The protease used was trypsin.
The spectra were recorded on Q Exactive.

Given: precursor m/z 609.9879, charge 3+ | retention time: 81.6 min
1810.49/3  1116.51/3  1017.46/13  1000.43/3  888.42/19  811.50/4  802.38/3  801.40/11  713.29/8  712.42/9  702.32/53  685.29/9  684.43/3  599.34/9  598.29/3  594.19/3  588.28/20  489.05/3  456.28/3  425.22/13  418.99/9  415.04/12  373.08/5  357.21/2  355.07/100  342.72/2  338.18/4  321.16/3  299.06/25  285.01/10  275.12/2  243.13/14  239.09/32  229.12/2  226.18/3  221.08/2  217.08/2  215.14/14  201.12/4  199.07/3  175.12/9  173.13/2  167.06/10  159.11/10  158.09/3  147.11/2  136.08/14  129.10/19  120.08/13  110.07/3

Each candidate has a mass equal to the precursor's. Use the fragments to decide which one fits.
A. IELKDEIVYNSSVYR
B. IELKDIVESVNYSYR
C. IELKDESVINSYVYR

Answer: B
Matched b and y ions per candidate: 5 for A, 12 for B and 5 for C.

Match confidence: almost certain, 99%
Assignments: 702.32 y5 | 588.28 y4 | 888.42 y7 | 215.14 a2 | 136.08 imm(Y) | 243.13 b2 | 1017.46 y8 | 425.22 y3 | 801.40 y6 | 712.42 b6 | 175.12 y1 | 685.29 y5-NH3 | 599.34 b5 | 811.50 b7 | 338.18 y2 | 201.12 DI-CO internal | 1000.43 y8-NH3 | 199.07 ES-H2O internal | 158.09 y1-NH3 | 321.16 y2-NH3 | 684.43 a6 | 456.28 KDIV internal | 217.08 ES internal | 357.21 LKD internal | 229.12 DI internal